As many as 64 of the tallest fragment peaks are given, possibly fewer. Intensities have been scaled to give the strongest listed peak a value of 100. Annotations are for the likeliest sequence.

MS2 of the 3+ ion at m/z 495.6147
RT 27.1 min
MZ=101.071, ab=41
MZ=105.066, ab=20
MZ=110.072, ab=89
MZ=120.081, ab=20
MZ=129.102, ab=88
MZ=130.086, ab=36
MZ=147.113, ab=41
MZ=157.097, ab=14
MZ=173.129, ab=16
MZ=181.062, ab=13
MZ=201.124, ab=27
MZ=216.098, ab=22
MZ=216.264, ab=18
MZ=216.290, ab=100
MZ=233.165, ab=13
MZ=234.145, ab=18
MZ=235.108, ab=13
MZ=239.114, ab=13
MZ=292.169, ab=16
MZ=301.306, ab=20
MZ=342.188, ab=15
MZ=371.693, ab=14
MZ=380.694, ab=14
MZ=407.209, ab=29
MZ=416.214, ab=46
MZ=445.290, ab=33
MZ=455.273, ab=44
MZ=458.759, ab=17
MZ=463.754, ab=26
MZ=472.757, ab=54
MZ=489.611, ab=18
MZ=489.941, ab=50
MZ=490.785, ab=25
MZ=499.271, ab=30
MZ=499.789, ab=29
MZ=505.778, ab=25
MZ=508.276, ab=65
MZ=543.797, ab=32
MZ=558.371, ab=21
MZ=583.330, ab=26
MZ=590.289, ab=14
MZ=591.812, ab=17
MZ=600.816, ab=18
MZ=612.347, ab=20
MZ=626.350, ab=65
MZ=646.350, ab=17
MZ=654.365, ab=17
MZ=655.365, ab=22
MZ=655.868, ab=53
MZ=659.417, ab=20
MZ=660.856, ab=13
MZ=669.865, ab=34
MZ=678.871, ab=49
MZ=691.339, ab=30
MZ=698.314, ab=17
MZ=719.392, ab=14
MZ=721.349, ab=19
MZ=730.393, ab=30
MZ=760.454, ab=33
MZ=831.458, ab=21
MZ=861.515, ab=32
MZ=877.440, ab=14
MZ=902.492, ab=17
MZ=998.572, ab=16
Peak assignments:
  101.071 imm Q
  129.102 y1-H2O
  130.086 y1-NH3
  147.113 y1
  234.145 y2
  292.169 b5^2+
  342.188 b3
  455.273 b4
  489.611 prec-H2O^3+
  489.941 prec-NH3^3+
  505.778 b9^2+
  583.330 b5
  626.350 b11^2+
  654.365 b6
  660.856 b12-H2O^2+
  669.865 b12^2+
Best candidate: NRALQAAERLQSK, 99%
PTMs: none | Elemental formula: C61H109N23O20 | Monoisotopic mass: 1483.8219 Da | Error: +0.2 ppm | Bond coverage: 7 of 12 | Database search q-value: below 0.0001 | From protein: Multiple PDZ domain protein (Mpdz, Q8VBX6) | Protein positions: 8-20 | Taxon: Mus musculus | Precursor neutral mass: 1483.822 Da

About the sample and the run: The analysed material came from Mus musculus. Sample details: strain: C57BL/10J; extract: SDS lysate, MED FASP LysC and trypsin digest. The proteins had been digested by trypsin. Measured on Q Exactive HF (HCD).